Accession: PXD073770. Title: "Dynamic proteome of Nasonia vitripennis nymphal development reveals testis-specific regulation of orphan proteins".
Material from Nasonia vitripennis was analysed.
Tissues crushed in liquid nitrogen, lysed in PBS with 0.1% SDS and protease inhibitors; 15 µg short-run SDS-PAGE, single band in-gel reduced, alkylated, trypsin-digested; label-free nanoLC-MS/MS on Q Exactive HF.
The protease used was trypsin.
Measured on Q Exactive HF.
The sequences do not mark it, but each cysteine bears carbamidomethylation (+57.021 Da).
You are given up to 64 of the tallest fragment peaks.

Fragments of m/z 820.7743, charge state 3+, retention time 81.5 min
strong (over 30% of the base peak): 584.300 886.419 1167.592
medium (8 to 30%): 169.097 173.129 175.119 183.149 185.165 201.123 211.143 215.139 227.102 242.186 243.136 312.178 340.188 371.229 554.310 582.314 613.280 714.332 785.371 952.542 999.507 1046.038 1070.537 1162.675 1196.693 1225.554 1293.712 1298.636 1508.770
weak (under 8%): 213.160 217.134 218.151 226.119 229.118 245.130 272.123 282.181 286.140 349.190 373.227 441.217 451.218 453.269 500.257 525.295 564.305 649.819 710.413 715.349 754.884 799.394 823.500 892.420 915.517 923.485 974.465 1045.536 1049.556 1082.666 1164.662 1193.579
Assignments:
y1 +R	175.119
y2 +H	312.178
y3 +E	441.217
y4 +L	554.310
y5 +C	714.332
y6 +A	785.371
y7 +T	886.419
y8 +I	999.507
y8(2+)	500.257
y9 +A	1070.537
y10 +P	1167.592
y10(2+)	584.300
y11 +M	1298.636
y11(2+)	649.819
y13 +PL	1508.770
y13(2+)	754.884
y18(2+)	1045.536
b2 +LK	242.186
b3 +E	371.229
b6 +PEL	710.413
b7 +L	823.500
b8 +E	952.542
b9(2+) +P	525.295
b10 +L	1162.675
b11 +M	1293.712
y16-H2O(2+)	923.485
int(PA)	169.097
int(PL-CO)	183.149
int(PL)	211.143
int(IT)	215.139
int(EP)	227.102
int(EL)	243.136
int(LM)	245.130
int(PAI)	282.181
int(PEL)	340.188
int(PELL)	453.269
int(PELLE)	582.314
y18(2+)+i	1046.038
Best hit: LKEPELLEPLMPAITACLEHR 99%
Modified residues: only the fixed ones
Molecular formula: C109H182N28O32S2
Calculated monoisotopic mass: 2459.2916 Da
Error: +3.8 ppm
Intensity explained: 75%
Bonds covered: 17 of 20
From protein: Coatomer subunit beta (100114081, A0A7M7GBU4)
Protein's organism: Nasonia vitripennis
Residues the ladder does not order: L1-K2, P4-L6